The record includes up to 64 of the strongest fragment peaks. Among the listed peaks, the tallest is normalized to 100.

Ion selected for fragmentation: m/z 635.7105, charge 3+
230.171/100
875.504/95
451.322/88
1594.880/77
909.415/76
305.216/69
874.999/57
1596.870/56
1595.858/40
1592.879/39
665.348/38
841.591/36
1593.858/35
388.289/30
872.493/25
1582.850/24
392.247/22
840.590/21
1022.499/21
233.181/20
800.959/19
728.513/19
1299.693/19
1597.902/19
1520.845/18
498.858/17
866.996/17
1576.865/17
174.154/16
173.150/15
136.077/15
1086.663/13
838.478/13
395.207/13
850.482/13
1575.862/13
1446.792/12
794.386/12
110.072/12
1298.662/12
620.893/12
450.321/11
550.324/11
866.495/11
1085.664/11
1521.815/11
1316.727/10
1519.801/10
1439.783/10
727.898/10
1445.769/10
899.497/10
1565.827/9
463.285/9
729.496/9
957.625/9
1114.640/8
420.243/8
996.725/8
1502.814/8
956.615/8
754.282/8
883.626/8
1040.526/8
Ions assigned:
y1: 451.322
y2: 883.626
y3^2: 498.858
y5^2: 620.893
b1: 392.247
b2: 463.285
b4: 665.348
b5: 794.386
b6: 909.415
b7: 1022.499
b8^2: 727.898
intact tag: 305.216
Matches:
1) (+304.21)-SASDEDLK(+304.21)K(+304.21) (0.99)
Theoretical neutral mass: 1904.1036 Da | Cleavages seen: 7 of 8 | Protein match: DnaJ homolog subfamily B member 12 (Dnajb12, Q9QYI4) | Residues: 121-129 | Neutral mass: 1904.110 Da

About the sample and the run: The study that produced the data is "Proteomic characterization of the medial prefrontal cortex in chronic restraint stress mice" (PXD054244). The sample analysed here came from Mus musculus. Experimental condition: material: medial prefrontal cortex. The peptides result from digestion with trypsin. MS instrument: Orbitrap Fusion Lumos.